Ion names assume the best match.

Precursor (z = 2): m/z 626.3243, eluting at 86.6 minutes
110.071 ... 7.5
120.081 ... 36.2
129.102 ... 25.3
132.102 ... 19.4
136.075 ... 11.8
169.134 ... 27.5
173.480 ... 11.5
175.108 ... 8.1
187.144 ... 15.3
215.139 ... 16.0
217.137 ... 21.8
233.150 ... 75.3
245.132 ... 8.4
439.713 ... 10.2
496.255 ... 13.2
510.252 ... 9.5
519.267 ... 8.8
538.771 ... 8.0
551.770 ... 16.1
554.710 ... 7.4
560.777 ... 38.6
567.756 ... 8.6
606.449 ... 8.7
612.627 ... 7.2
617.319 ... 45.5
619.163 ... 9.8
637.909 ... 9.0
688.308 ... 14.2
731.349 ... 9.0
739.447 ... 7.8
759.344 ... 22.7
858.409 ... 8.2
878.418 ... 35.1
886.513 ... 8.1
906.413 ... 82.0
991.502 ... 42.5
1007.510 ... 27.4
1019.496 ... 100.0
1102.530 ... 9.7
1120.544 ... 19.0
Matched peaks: 132.102 (y1); 233.150 (y2); 1007.510 (y9); 245.132 (b2); 688.308 (b6); 759.344 (b7); 906.413 (b8); 1019.496 (b9); 510.252 (b9++); 1120.544 (b10); 560.777 (b10++); 215.139 (y2-H2O); 1102.530 (b10-H2O); 551.770 (b10-H2O++); 217.137 (a2); 731.349 (a7); 878.418 (a8); 991.502 (a9); 617.319 (prec-H2O++); 120.081 (immonium F)
Assignment: LMDGRDAFLTL
Chance of being right: 0.99
Not ruled out: n/a
Chemical formula: C55H90N14O17S | Theoretical neutral mass: 1250.6329 Da | Matched intensity: 74% | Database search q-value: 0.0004 | Measured neutral mass: 1250.634 Da | Residues the ladder does not order: L1-M2, D3-D6

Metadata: The sample is from Homo sapiens. The sample: run type: fraction series; strain: SK-N-MC expressing HLA-A*02:01; material: cells; health: Ewing sarcoma; treatment: interferon gamma; dose: 100 IU/mL; time: 24 h; extract: HLA class I peptides (bb7.2 immunoprecipitation); fraction: 1. Protease: none. Measured on Orbitrap Fusion (HCD).